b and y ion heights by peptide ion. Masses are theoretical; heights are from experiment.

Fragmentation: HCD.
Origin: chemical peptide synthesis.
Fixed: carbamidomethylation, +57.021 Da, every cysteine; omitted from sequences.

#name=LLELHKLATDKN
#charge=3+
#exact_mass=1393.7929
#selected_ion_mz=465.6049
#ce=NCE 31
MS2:
131.081 ... 3 (y2(2+))
133.061 ... 27 (y1)
227.175 ... 47 (b2)
261.156 ... 27 (y2)
356.218 ... 7 (b3)
376.183 ... 5 (y3)
395.227 ... 5 (y7(2+))
463.756 ... 53 (y8(2+))
477.230 ... 16 (y4)
520.298 ... 41 (y9(2+))
548.267 ... 25 (y5)
584.820 ... 95 (y10(2+))
606.361 ... 5 (b5)
641.362 ... 100 (y11(2+))
661.352 ... 21 (y6)
734.456 ... 7 (b6)
789.446 ... 20 (y7)
926.505 ... 11 (y8)
//

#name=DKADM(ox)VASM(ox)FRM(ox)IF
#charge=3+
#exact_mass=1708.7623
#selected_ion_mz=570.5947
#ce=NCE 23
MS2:
166.086 ... 48 (y1)
244.129 ... 2 (b2)
279.170 ... 5 (y2)
289.118 ... 4 (b5(2+))
338.652 ... 13 (b6(2+))
365.191 ... 1 (y5(2+))
374.171 ... 25 (b7(2+))
417.687 ... 7 (b8(2+))
426.206 ... 2 (y3)
430.193 ... 2 (b4)
438.709 ... 4 (y6(2+))
482.225 ... 14 (y7(2+))
491.204 ... 5 (b9(2+))
517.744 ... 3 (y8(2+))
567.278 ... 2 (y9(2+))
577.229 ... 16 (b5)
582.307 ... 8 (y4)
642.789 ... 6 (b11(2+))
676.297 ... 27 (b6)
716.307 ... 47 (b12(2+))
729.375 ... 15 (y5)
747.334 ... 12 (b7)
772.849 ... 100 (b13(2+))
834.366 ... 3 (b8)
876.411 ... 6 (y6)
963.443 ... 24 (y7)
981.402 ... 2 (b9)
1034.480 ... 5 (y8)
//

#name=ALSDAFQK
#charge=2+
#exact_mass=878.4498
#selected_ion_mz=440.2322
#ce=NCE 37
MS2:
147.113 ... 27 (y1)
185.128 ... 59 (b2)
272.160 ... 2 (b3)
275.171 ... 62 (y2)
422.240 ... 46 (y3)
493.277 ... 59 (y4)
608.304 ... 24 (y5)
695.336 ... 100 (y6)
808.420 ... 2 (y7)
//

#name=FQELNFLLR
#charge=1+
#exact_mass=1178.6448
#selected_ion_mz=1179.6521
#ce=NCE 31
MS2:
175.119 ... 100 (y1)
276.134 ... 32 (b2)
288.203 ... 14 (y2)
405.177 ... 42 (b3)
518.261 ... 36 (b4)
548.355 ... 15 (y4)
632.304 ... 31 (b5)
775.482 ... 82 (y6)
779.372 ... 53 (b6)
892.456 ... 14 (b7)
//

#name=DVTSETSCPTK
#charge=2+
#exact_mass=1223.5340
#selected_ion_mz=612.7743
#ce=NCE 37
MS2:
147.113 ... 20 (y1)
215.103 ... 74 (b2)
248.160 ... 17 (y2)
316.150 ... 11 (b3)
345.213 ... 100 (y3)
505.244 ... 23 (y4)
592.276 ... 31 (y5)
693.324 ... 51 (y6)
822.366 ... 34 (y7)
909.398 ... 49 (y8)
1010.446 ... 60 (y9)
//

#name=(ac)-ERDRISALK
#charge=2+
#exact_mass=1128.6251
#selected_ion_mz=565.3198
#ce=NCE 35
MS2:
147.113 ... 100 (y1)
260.197 ... 42 (y2)
300.148 ... 18 (b4(2+))
328.162 ... 22 (b2)
331.234 ... 9 (y3)
356.690 ... 6 (b5(2+))
400.206 ... 20 (b6(2+))
418.266 ... 14 (y4)
435.725 ... 46 (b7(2+))
443.188 ... 68 (b3)
479.793 ... 60 (y8(2+))
492.267 ... 76 (b8(2+))
531.350 ... 13 (y5)
599.290 ... 9 (b4)
687.451 ... 41 (y6)
802.478 ... 20 (y7)
870.443 ... 11 (b7)
983.527 ... 8 (b8)
//

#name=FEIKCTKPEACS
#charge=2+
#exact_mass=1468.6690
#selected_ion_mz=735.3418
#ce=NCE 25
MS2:
266.081 ... 17 (y2)
277.118 ... 67 (b2)
540.744 ... 33 (y9(2+))
563.213 ... 67 (y5)
597.286 ... 100 (y10(2+))
682.820 ... 50 (b11(2+))
792.356 ... 17 (y7)
907.471 ... 33 (b7)
952.386 ... 67 (y8)
1080.481 ... 33 (y9)
//

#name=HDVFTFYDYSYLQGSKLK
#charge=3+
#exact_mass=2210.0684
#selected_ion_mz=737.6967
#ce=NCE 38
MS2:
147.113 ... 19 (y1)
253.093 ... 100 (b2)
260.197 ... 22 (y2)
330.706 ... 1 (y6(2+))
352.162 ... 72 (b3)
387.248 ... 7 (y7(2+))
388.292 ... 18 (y3)
475.324 ... 17 (y4)
499.230 ... 48 (b4)
512.295 ... 1 (y9(2+))
532.345 ... 62 (y5)
600.278 ... 50 (b5)
638.269 ... 2 (b10(2+))
660.404 ... 34 (y6)
747.346 ... 64 (b6)
773.488 ... 53 (y7)
910.409 ... 18 (b7)
936.551 ... 30 (y8)
1023.583 ... 33 (y9)
1025.436 ... 56 (b8)
1186.647 ... 11 (y10)
1188.500 ... 5 (b9)
1301.674 ... 9 (y11)
1464.737 ... 2 (y12)
//

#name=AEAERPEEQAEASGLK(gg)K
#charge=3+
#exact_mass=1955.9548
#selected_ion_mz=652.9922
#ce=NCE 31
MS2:
147.113 ... 20 (y1)
201.087 ... 72 (b2)
272.124 ... 11 (b3)
323.698 ... 4 (y5(2+))
389.251 ... 30 (y2)
423.738 ... 4 (y7(2+))
456.707 ... 8 (b8(2+))
502.335 ... 14 (y3)
520.736 ... 49 (b9(2+))
556.254 ... 45 (b10(2+))
557.268 ... 20 (b5)
559.356 ... 44 (y4)
620.776 ... 28 (b11(2+))
646.388 ... 77 (y5)
652.328 ... 32 (y11(2+))
656.294 ... 7 (b12(2+))
700.854 ... 5 (y12(2+))
717.425 ... 84 (y6)
778.905 ... 9 (y13(2+))
783.363 ... 13 (b7)
843.426 ... 12 (y14(2+))
846.468 ... 46 (y7)
878.945 ... 100 (y15(2+))
912.406 ... 43 (b8)
917.505 ... 33 (y8)
943.466 ... 5 (y16(2+))
1040.464 ... 41 (b9)
1111.501 ... 24 (b10)
1240.544 ... 10 (b11)
//

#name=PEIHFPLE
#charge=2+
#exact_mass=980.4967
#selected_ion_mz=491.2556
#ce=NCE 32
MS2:
148.060 ... 70 (y1)
227.103 ... 18 (b2)
261.145 ... 23 (y2)
312.661 ... 34 (b5(2+))
340.187 ... 14 (b3)
358.197 ... 34 (y3)
361.187 ... 53 (b6(2+))
417.729 ... 6 (b7(2+))
477.246 ... 49 (b4)
505.266 ... 10 (y4)
624.314 ... 100 (b5)
834.451 ... 8 (b7)
884.451 ... 7 (y7)
//